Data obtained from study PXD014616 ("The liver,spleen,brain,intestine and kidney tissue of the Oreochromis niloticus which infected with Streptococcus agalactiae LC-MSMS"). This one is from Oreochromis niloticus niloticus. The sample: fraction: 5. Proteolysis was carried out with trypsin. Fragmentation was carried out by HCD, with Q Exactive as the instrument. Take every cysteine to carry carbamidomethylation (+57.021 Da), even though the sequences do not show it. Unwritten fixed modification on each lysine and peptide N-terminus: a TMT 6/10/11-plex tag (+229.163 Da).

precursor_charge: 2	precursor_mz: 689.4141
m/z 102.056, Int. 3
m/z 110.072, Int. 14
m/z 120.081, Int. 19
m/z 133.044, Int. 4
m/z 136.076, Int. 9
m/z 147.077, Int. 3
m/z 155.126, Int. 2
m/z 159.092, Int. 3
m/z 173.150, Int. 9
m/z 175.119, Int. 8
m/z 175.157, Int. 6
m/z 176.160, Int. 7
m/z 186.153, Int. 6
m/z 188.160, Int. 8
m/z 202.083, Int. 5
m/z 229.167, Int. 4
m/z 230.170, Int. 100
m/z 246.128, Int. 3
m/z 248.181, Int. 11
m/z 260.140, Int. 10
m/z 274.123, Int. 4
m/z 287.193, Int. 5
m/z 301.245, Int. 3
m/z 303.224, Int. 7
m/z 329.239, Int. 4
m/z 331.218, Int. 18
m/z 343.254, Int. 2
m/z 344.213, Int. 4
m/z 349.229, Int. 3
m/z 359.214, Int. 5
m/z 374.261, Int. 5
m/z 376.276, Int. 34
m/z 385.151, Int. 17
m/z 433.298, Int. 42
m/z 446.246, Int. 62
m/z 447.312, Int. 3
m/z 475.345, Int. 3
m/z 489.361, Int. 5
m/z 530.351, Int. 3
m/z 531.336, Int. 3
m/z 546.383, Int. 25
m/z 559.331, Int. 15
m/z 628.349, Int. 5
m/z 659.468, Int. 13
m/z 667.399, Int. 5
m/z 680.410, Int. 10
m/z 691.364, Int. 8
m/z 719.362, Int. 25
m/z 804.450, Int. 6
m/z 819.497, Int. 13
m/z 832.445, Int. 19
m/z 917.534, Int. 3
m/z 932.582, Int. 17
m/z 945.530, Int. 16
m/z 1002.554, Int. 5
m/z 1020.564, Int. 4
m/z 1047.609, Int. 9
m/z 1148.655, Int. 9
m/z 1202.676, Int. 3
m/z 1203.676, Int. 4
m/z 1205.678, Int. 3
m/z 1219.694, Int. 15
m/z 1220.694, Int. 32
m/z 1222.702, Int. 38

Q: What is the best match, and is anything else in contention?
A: TDLCLLGK
Est. probability: 0.99

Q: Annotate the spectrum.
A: 376.276 is y1 +K; 433.298 is y2 +G; 546.383 is y3 +L; 659.468 is y4 +L; 819.497 is y5 +C; 932.582 is y6 +L; 1047.609 is y7 +D; 331.218 is b1 +T; 446.246 is b2 +D; 559.331 is b3 +L; 719.362 is b4 +C; 832.445 is b5 +L; 945.530 is b6 +L; 1002.554 is b7 +G; 303.224 is a1; 531.336 is a3; 691.364 is a4; 804.450 is a5; 917.534 is a6; 680.410 is precursor-H2O++; 246.128 is internal LC-CO; 274.123 is internal LC; 133.044 is imm C(cam); 230.170 is whole tag